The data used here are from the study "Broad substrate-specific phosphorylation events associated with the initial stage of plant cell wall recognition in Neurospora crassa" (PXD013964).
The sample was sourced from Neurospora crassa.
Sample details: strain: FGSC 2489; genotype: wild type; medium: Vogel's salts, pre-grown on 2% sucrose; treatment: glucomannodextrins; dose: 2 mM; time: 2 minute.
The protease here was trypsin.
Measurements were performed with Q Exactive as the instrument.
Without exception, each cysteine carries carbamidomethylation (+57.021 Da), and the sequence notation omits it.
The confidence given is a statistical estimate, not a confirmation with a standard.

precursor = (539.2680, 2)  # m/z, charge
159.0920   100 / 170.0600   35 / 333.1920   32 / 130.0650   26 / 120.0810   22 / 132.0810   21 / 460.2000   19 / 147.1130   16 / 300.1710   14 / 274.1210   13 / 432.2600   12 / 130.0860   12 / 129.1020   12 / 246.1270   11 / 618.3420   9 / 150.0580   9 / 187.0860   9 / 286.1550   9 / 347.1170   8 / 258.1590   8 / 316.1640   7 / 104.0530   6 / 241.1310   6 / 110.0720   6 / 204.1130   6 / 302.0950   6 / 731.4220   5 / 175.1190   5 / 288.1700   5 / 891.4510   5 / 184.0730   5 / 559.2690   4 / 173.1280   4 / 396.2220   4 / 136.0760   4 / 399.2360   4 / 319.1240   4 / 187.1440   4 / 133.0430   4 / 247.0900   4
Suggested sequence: WCIWVWK
Probability correct: 0.99
Other contenders: n/a
Modified residues: only the fixed ones
Elemental formula: C55H72N12O9S
Calculated monoisotopic mass: 1076.5266 Da
Precursor error: -4.8 ppm
Explained intensity: 63%
Bonds covered: 6 of 6
Organism: Neurospora crassa
Precursor neutral mass: 1076.521 Da
Stretches of unproven order: none
Peak annotations:
147.11,y1 +K
333.19,y2 +W
432.26,y3 +V
618.34,y4 +W
731.42,y5 +I
891.45,y6 +C
347.12,b2 +WC
460.20,b3 +I
129.10,y1-H2O
130.09,y1-NH3
316.16,y2-NH3
319.12,a2
246.13,internal CI-CO
258.16,internal WV-CO
274.12,internal CI
286.16,internal WV
300.17,internal IW
399.24,internal IWV
559.27,internal CIWV
133.04,imm. C(cam)
159.09,imm. W